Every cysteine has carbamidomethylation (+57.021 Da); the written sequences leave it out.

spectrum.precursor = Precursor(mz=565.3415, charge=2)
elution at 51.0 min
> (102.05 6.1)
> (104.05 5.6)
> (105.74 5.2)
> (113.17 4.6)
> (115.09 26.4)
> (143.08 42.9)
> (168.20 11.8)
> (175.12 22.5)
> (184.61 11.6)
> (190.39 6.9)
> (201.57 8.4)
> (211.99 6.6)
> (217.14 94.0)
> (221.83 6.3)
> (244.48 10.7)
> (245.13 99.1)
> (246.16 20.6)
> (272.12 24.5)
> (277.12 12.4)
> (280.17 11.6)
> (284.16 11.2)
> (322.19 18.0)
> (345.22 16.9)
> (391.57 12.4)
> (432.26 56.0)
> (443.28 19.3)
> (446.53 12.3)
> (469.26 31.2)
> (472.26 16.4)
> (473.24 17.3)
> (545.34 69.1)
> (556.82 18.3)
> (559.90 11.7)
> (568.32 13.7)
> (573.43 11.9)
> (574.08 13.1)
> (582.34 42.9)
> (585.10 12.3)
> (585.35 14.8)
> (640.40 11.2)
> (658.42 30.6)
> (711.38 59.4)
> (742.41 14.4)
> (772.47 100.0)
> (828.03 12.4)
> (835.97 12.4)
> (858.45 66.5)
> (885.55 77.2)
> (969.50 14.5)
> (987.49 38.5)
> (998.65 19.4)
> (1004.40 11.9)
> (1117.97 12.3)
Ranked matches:
- MLINLLSVAR	secure
Modified residues: none | Bond coverage: 9 of 9 | Measured neutral mass: 1128.668 Da | Order not fixed by the main ion series: none
Fragment assignments:
175.12 → y1
246.16 → y2
345.22 → y3
432.26 → y4
545.34 → y5
658.42 → y6
772.47 → y7
885.55 → y8
443.28 → y8^2
998.65 → y9
245.13 → b2
472.26 → b4
585.35 → b5
568.32 → b5-NH3
217.14 → a2
556.82 → prec-NH3^2
104.05 → M immonium

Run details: Sample details: run type: standard. Fragmented using HCD. Material: synthetic peptides.